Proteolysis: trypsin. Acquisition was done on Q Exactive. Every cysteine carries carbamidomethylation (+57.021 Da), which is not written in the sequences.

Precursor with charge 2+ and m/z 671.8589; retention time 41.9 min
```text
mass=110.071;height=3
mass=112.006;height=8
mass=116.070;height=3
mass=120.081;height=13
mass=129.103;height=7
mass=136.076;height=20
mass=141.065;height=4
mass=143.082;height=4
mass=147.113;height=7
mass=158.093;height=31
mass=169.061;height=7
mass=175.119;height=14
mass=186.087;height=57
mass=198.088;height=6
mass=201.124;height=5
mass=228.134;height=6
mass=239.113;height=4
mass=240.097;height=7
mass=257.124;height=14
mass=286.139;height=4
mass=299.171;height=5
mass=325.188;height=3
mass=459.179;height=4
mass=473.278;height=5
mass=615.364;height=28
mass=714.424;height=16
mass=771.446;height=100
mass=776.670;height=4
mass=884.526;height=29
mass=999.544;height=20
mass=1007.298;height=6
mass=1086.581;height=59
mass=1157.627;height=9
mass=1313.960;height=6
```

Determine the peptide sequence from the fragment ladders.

Precursor at m/z 671.8589 and 2+, hence neutral mass 1341.703 Da.

Take water plus a proton (19.018) as the start and read the y series from the C-terminus:
y1 175.119: +156.101 = R
y ion 473.278: +298.159 = a stretch of undetermined residues
y ion 615.364: +142.086 = maybe A + A
y ion 714.424: +99.060 = V
y ion 771.446: +57.022 = G
y ion 884.526: +113.080 = L/I
y ion 999.544: +115.018 = D
y ion 1086.581: +87.037 = S
y ion 1157.627: +71.046 = A
From the final y ion to the whole peptide (MH+): 185.08 = a gap, perhaps A + N, or G + Q

b series, reading in from the N-terminus, initial value a proton (1.007):
b2 186.087: +185.080 = a gap, perhaps A + N, or G + Q
b3 257.124: +71.037 = A
b5 459.179: +202.055 = a gap, perhaps D + S

These singly charged ions give only part of the sequence: [gap 185.080]ASDLGV[gap 142.086][gap 298.159]R. L stands for leucine or isoleucine, which have the same mass.

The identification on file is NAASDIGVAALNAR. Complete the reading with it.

Gap 185.080 -> NA (185.080)
Gap 142.086 -> AA (142.074)
Gap 298.159 -> LNA (298.164)
Whole peptide: calculated 1341.700 Da, measured 1341.703.

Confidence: secure, 99%
Fragment matches: 175.119 [y1+], 473.278 [y4+], 615.364 [y6+], 714.424 [y7+], 771.446 [y8+], 884.526 [y9+], 999.544 [y10+], 1086.581 [y11+], 1157.627 [y12+], 186.087 [b2+], 257.124 [b3+], 459.179 [b5+], 169.061 [b2-NH3+], 239.113 [b3-H2O+], 240.097 [b3-NH3+], 158.093 [a2+], 143.082 [int. AA], 228.134 [int. LN], 286.139 [int. DIG], 299.171 [int. ALN]